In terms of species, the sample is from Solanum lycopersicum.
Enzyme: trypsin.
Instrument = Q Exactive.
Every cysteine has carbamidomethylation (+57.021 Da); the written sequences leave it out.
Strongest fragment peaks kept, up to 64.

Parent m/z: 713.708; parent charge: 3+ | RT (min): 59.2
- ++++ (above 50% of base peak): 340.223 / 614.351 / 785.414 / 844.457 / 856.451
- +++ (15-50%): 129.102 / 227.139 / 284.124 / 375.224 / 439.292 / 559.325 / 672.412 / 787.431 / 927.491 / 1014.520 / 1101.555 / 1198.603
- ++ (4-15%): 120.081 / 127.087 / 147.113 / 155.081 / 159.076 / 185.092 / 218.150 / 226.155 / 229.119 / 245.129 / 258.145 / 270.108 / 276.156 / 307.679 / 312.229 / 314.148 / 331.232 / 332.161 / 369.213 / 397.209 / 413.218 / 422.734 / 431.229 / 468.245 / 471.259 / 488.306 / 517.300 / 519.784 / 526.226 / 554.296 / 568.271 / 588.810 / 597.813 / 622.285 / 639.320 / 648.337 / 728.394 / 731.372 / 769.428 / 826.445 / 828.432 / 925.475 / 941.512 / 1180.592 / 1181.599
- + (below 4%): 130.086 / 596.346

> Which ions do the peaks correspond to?
147.11 -> y1 +K, 218.15 -> y2 +A, 331.23 -> y3 +I, 517.30 -> y5 +GE, 614.35 -> y6 +P, 307.68 -> y6^2+, 728.39 -> y7 +N, 785.41 -> y8 +G, 856.45 -> y9 +A, 927.49 -> y10 +A, 1014.52 -> y11 +S, 1101.56 -> y12 +S, 1198.60 -> y13 +P, 648.34 -> y14^2+ +P, 226.16 -> b2 +KP, 559.33 -> b5 +FSV, 672.41 -> b6 +I, 787.43 -> b7 +D, 844.46 -> b8 +G, 422.73 -> b8^2+, 941.51 -> b9 +P, 471.26 -> b9^2+, 519.78 -> b10^2+ +P, 129.10 -> y1-18, 130.09 -> y1-17, 596.35 -> y6-18, 1180.59 -> y13-18, 769.43 -> b7-18, 826.45 -> b8-18, 554.30 -> b11-18^2+, 597.81 -> b12-18^2+, 127.09 -> GP-28 internal, 155.08 -> GP internal, 159.08 -> SA internal, 185.09 -> PS internal, 229.12 -> ID internal, 245.13 -> PF internal, 270.11 -> DGP internal, 284.12 -> PGE internal, 314.15 -> AAGN internal, 332.16 -> PFS internal, 397.21 -> PGEI internal, 431.23 -> PFSV internal, 468.25 -> PGEIA internal, 120.08 -> F immonium, 1181.60 -> y13-18 isotope

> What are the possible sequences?
KPFSVIDGPPSSAAGNPGEIAK
Confidence: 0.99
Lower-ranked matches: n/a

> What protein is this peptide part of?
Pyrophosphate--fructose 6-phosphate 1-phosphotransferase subunit beta (PFP-BETA, A0A3Q7I7K7), residues 35 to 56.

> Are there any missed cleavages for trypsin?
Zero.

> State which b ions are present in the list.
b2, b5, b6, b7, b8, b9 and b10.